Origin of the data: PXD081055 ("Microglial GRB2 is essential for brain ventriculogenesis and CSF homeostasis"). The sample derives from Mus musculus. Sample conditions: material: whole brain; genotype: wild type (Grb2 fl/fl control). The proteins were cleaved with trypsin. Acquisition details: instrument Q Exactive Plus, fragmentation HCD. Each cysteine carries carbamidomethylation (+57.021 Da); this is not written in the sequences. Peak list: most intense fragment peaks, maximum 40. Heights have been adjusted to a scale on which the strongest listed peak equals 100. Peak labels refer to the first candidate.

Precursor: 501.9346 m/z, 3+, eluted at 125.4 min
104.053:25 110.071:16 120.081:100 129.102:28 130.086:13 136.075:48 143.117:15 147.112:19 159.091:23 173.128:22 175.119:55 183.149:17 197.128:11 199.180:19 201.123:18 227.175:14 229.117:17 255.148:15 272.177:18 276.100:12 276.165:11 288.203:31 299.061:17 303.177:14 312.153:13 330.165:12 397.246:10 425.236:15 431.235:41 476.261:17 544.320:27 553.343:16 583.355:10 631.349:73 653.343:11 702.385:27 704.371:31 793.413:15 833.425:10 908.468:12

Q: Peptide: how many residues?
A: Number of residues: 13.

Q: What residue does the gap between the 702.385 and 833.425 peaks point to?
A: It works out to 131.040, which fits methionine (M) (residue mass 131.040).

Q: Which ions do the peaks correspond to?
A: 175.119 (y1 +R); 303.177 (y2 +Q); 431.235 (y3 +Q); 544.320 (y4 +L); 631.349 (y5 +S); 702.385 (y6 +A); 833.425 (y7 +M); 330.165 (b3 +ESL); 312.153 (b3-H2O); 425.236 (b4-H2O); 653.343 (b6-H2O); 104.053 (imm(M))

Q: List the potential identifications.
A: ESLLLDMASLQQR
Confidence: very strong

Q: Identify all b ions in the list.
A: b3.

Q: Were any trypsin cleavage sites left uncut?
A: Missed sites: 0.

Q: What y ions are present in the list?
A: y1, y2, y3, y4, y5, y6 and y7.